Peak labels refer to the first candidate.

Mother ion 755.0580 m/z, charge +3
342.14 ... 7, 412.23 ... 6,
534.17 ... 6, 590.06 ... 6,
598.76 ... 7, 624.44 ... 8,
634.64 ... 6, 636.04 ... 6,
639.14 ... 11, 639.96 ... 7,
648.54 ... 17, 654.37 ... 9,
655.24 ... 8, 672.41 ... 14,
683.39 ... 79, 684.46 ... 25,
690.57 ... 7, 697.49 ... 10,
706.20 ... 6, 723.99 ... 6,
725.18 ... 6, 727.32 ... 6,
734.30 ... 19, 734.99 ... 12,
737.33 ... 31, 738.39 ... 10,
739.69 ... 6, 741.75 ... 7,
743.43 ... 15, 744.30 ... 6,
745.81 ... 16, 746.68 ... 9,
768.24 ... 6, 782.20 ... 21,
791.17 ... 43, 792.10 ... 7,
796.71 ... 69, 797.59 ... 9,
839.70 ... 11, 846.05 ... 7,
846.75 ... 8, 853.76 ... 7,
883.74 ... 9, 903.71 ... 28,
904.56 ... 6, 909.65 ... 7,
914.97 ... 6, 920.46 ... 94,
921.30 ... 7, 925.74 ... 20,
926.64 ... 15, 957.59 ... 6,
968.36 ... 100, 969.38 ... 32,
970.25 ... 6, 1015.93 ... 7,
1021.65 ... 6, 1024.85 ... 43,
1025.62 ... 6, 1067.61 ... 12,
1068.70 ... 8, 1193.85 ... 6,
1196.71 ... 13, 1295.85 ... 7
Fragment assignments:
  683.39 y5
  1067.61 y9
  796.71 y14++
  846.05 y15++ +V
  903.71 y16++ +D
  968.36 y17++ +E
  1024.85 y18++ +L
  672.41 b6
  1196.71 b11
  1295.85 b12 +V
  648.54 b12++
  734.30 b14++ +N(+0.98)G
  791.17 b15++ +I
  839.70 b16++ +P
  654.37 b6-H2O
  782.20 b15-H2O++
  684.46 y5 iso1
  1068.70 y9 iso1
Candidate: NTLEDVPADKLVN(+0.98)GIPFYTR - 95%
Theoretical neutral mass: 2262.1532 Da
Precursor mass error: -0.5 ppm
Explained intensity: 51%
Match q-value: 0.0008
From protein: Spore germination protein YaaH (SAMN02745229_01391, A0A1M5XXX9)
Protein positions: 460-479
Measured neutral mass: 2262.152 Da

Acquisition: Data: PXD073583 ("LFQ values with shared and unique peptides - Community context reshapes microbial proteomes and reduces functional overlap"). Experimental condition: medium: YCFA medium. Digestion enzyme: trypsin. The method of fragmentation was CID. Fragment masses are of low resolution, good to about 0.5 m/z.